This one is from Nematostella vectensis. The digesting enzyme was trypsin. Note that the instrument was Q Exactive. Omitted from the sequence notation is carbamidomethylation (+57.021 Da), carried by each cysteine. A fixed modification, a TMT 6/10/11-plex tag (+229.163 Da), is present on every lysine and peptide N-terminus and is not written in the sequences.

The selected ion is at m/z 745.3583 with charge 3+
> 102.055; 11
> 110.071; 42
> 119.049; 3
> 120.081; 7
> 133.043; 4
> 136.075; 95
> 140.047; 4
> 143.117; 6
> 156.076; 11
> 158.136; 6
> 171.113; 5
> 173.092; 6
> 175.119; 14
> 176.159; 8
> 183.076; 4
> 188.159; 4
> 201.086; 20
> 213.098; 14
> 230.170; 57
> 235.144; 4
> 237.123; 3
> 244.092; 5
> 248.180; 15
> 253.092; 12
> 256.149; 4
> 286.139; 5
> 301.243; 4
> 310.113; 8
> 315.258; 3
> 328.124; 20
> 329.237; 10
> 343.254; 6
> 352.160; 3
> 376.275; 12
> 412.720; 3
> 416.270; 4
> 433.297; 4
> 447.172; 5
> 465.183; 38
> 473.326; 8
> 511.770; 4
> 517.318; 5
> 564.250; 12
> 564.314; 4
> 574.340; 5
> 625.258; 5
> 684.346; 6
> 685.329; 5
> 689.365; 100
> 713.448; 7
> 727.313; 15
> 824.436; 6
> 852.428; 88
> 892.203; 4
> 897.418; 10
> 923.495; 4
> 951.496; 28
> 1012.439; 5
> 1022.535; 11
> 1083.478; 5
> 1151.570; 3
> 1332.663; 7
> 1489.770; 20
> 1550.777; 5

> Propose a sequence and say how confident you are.
1. VSTGDYVAEADGIYVHDGH - 0.99

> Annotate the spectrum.
156.08 = y1, 213.10 = y2, 328.12 = y3, 465.18 = y4, 564.25 = y5, 727.31 = y6, 897.42 = y8, 1012.44 = y9, 1083.48 = y10, 329.24 = b1, 416.27 = b2, 517.32 = b3, 574.34 = b4, 689.37 = b5, 852.43 = b6, 951.50 = b7, 1022.54 = b8, 1151.57 = b9, 310.11 = y3-H2O, 447.17 = y4-H2O, 301.24 = a1, 824.44 = a6, 923.50 = a7, 143.12 = int. VA-CO, 171.11 = int. VA, 173.09 = int. AE-CO, 183.08 = int. AE-H2O, 201.09 = int. AE, 244.09 = int. ADG, 253.09 = int. HD, 286.14 = int. DGI, 352.16 = int. VHD, 102.06 = imm. E, 110.07 = imm. H, 136.08 = imm. Y, 230.17 = tag ion

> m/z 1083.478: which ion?
m/z 1083.478, ion y10, the last 10 residues (ADGIYVHDGH), charge 1+.

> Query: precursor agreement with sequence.
Theoretical m/z = 745.3570, thus error = +1.8 ppm.